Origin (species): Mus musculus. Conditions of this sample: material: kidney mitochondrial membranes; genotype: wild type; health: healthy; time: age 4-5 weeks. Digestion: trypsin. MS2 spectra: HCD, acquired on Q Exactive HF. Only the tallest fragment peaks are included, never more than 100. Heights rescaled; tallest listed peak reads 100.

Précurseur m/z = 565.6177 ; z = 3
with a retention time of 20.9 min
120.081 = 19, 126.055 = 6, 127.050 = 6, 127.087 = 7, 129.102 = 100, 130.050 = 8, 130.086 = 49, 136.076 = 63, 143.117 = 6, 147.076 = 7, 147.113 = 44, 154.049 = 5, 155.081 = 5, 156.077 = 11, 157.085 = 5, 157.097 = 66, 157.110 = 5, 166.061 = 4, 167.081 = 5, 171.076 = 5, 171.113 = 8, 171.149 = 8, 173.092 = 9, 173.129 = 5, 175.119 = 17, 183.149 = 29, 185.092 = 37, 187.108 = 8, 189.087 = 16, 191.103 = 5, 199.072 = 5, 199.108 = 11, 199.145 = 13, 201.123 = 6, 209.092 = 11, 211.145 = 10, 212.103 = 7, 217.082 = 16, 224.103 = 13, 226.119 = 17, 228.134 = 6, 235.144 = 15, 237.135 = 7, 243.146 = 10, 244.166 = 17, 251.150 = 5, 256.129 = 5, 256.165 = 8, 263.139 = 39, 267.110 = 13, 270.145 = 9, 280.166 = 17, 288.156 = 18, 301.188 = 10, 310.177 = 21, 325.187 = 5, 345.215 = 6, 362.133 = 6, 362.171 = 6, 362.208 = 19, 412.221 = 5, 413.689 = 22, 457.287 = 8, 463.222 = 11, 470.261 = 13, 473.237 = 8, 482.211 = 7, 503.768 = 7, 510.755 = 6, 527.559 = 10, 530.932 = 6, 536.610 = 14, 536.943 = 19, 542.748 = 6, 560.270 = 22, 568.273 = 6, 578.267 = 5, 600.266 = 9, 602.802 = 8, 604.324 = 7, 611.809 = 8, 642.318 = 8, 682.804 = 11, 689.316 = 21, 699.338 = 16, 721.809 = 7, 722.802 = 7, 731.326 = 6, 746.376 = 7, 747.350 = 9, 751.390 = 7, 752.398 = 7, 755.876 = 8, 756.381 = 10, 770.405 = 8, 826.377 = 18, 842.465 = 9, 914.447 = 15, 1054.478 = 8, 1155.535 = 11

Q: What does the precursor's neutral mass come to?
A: By the relation M = (m/z − 1.00728) × 3, M is 1693.831 Da.

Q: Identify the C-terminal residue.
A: Residue: lysine (K).

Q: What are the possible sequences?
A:
1. SPLNKTEVHESYYK (0.99)

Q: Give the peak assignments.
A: 129.102 (y1-H2O) | 157.097 (a2) | 136.076 (Y immonium) | 130.086 (y1-NH3) | 147.113 (y1) | 185.092 (b2) | 413.689 (y6++) | 560.270 (y4) | 689.316 (y5) | 310.177 (y2) | 536.943 (y13+++ isotope) | 826.377 (y6) | 280.166 (b3-H2O) | 699.338 (y11++) | 536.610 (y13+++) | 463.222 (y7++) | 1155.535 (y9) | 756.381 (y12++ isotope) | 473.237 (y3) | 770.405 (b7) | 602.802 (b11-H2O++) | 611.809 (b11++) | 642.318 (y10++) | 755.876 (y12++) | 1054.478 (y8) | 503.768 (b9++) | 752.398 (b7-H2O) | 147.076 (y2-NH3++) | 578.267 (y9++) | 412.221 (b4) | 325.187 (int(PLN)) | 167.081 (b2-H2O)